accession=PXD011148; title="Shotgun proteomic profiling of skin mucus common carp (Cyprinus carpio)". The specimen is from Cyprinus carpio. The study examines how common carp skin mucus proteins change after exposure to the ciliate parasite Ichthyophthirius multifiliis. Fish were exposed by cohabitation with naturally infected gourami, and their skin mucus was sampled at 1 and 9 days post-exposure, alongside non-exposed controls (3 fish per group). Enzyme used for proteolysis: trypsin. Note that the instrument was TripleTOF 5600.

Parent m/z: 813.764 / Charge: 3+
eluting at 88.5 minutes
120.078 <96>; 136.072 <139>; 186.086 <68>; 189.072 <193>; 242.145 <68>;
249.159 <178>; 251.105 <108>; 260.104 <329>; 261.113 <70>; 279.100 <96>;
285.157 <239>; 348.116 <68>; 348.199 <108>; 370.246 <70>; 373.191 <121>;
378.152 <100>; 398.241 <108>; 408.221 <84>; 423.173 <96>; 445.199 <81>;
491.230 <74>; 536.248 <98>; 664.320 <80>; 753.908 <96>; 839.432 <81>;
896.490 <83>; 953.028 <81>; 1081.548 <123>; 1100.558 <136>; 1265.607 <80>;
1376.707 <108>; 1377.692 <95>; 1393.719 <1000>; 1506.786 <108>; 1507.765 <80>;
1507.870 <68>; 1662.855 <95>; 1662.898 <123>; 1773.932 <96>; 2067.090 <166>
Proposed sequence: GMALYIQGVIPTNAGRFEINFK 90%
Modifications: none | Calculated mass: 2438.2780 Da | Cleavages seen: 8 of 21 | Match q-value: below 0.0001 | Measured neutral mass: 2438.270 Da | Order not fixed by the main ion series: G1-M2, I6-Q7, G8-V9, P11-I19, N20-K22
Fragment ions:
120.078 <96> "imm F"; 136.072 <139> "?"; 186.086 <68> "internal-QG"; 189.072 <193> "b(2)"; 242.145 <68> "?";
249.159 <178> "?"; 251.105 <108> "?"; 260.104 <329> "b(3)"; 261.113 <70> "?"; 279.100 <96> "?";
285.157 <239> "internal-QGV"; 348.116 <68> "?"; 348.199 <108> "?"; 370.246 <70> "?"; 373.191 <121> "b(4)";
378.152 <100> "?"; 398.241 <108> "internal-IQGV"; 408.221 <84> "y(3)"; 423.173 <96> "?"; 445.199 <81> "?";
491.230 <74> "?"; 536.248 <98> "b(5)"; 664.320 <80> "?"; 753.908 <96> "y(13) 2+"; 839.432 <81> "?";
896.490 <83> "?"; 953.028 <81> "?"; 1081.548 <123> "?"; 1100.558 <136> "?"; 1265.607 <80> "?";
1376.707 <108> "y(12)-NH3"; 1377.692 <95> "?"; 1393.719 <1000> "y(12)"; 1506.786 <108> "y(13)"; 1507.765 <80> "?";
1507.870 <68> "?"; 1662.855 <95> "?"; 1662.898 <123> "y(15)"; 1773.932 <96> "y(16)-NH3"; 2067.090 <166> "y(18)"